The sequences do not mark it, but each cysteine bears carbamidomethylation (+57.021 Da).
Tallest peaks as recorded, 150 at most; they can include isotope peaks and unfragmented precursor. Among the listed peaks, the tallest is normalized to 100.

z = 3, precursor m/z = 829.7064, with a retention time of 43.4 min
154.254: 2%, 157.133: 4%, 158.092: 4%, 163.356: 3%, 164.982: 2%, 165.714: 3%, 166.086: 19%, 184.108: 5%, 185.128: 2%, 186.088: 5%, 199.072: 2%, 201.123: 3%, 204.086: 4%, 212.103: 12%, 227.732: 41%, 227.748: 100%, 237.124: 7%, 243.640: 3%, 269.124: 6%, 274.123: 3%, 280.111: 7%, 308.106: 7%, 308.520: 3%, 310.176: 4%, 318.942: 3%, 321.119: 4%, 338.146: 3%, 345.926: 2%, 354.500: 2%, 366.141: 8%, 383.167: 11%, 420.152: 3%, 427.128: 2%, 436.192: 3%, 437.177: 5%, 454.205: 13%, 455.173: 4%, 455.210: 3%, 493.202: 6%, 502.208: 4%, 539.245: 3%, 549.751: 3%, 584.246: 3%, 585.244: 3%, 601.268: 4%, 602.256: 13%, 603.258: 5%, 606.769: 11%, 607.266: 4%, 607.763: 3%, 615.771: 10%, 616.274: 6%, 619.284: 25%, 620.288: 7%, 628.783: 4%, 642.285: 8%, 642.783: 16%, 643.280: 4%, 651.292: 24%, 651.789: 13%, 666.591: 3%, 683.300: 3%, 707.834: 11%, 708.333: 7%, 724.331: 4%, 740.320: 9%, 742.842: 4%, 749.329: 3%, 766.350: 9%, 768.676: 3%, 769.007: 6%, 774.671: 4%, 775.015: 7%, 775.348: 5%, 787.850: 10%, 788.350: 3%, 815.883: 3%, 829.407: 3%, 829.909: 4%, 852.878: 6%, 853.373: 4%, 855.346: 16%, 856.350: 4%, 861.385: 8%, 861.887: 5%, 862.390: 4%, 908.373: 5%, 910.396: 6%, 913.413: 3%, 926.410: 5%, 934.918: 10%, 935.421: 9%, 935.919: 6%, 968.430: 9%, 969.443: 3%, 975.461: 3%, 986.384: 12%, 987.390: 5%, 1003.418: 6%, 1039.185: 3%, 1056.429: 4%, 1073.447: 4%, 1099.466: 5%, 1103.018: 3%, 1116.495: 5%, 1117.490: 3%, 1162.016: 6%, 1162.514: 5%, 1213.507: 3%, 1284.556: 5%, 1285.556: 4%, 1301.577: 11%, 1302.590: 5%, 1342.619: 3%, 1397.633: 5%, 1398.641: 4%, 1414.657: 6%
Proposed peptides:
1. QTFTGHESDINAICFFPNGNAF | 90%
Modified residues: only the fixed ones | Molecular formula: C111H155N29O35S | Error: +0.5 ppm | Intensity explained: 58% | Bond coverage: 10 of 21 | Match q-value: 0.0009 | Neutral mass: 2486.097 Da | Cleavage: one end was not made by the enzyme | Order taken from the database: Q1-D9, P17-N20
Peak annotations: 157.13: internal-AI-CO, 158.09: internal-NA-CO, 166.09: y1, 185.13: internal-AI, 186.09: internal-NA, 212.10: b2-H2O, 237.12: y2, 269.12: internal-PNG, 274.12: internal-IC, 280.11: internal-CF-CO, 308.11: internal-CF, 383.17: internal-PNGN, 454.21: internal-PNGNA, 455.17: internal-CFF, 455.21: internal-PNGNA 13C, 493.20: b9-H2O++, 502.21: b9++, 549.75: b10-H2O++, 602.26: y6-NH3, 603.26: y6-NH3 13C, 606.77: b11-H2O++, 607.27: b11-H2O++ 13C, 607.76: b11-H2O++ 13C2, 615.77: b11++, 616.27: b11++ 13C, 619.28: y6, 620.29: y6 13C, 642.29: b12-H2O++, 642.78: b12-NH3++, 643.28: b12-NH3++ 13C, 651.29: b12++, 651.79: b12++ 13C, 707.83: b13++, 708.33: b13++ 13C, 749.33: y7-NH3, 766.35: y7, 787.85: b14++, 788.35: b14++ 13C, 852.88: b15-NH3++, 853.37: b15-NH3++ 13C, 861.39: b15++, 861.89: b15++ 13C, 862.39: b15++ 13C2, 913.41: y8, 926.41: b16-NH3++, 934.92: b16++, 935.42: b16++ 13C, 935.92: b16++ 13C2, 968.43: y17-NH3++, 986.38: b9-NH3, 987.39: b9-NH3 13C, 1003.42: b9, 1056.43: y9-NH3, 1073.45: y9, 1099.47: b10-NH3, 1116.50: b10, 1117.49: b10 13C, 1213.51: b11-NH3, 1284.56: b12-NH3, 1285.56: b12-NH3 13C, 1301.58: b12, 1302.59: b12 13C, 1397.63: b13-NH3, 1398.64: b13-NH3 13C, 1414.66: b13

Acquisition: Digestion was done with trypsin. These are HCD spectra.